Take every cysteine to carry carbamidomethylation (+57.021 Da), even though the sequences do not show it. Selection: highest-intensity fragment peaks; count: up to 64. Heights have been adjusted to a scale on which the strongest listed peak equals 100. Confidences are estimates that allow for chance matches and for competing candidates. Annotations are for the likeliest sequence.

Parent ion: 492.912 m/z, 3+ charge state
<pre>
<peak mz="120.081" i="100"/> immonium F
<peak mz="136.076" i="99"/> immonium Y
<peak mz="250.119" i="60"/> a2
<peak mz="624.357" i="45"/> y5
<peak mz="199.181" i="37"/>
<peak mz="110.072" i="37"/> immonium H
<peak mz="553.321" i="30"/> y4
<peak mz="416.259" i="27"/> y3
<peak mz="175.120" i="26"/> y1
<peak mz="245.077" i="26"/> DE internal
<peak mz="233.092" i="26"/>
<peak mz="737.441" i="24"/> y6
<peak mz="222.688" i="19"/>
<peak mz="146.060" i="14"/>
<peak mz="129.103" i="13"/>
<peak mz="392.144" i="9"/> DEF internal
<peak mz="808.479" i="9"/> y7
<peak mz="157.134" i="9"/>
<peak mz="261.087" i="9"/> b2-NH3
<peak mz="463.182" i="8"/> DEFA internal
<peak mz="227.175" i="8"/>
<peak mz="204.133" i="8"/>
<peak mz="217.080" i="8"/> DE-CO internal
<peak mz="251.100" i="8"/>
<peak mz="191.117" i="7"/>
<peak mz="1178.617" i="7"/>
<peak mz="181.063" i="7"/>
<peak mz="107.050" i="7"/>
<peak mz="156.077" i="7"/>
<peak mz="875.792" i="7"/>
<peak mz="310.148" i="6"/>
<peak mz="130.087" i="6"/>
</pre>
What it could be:
* NYDEFALAHQLR: 99%
Measured neutral mass: 1475.714 Da

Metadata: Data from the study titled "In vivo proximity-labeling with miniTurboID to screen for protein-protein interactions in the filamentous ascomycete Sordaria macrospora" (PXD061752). Sample organism: Sordaria macrospora. The sample: material: mycelium, biotin affinity-enriched proteins; medium: Biomalt maize medium. Proteins were digested with trypsin. MS instrument: Q Exactive HF. These are deconvoluted peaks, so an ion of higher charge, the precursor included, can appear at its 1+ m/z.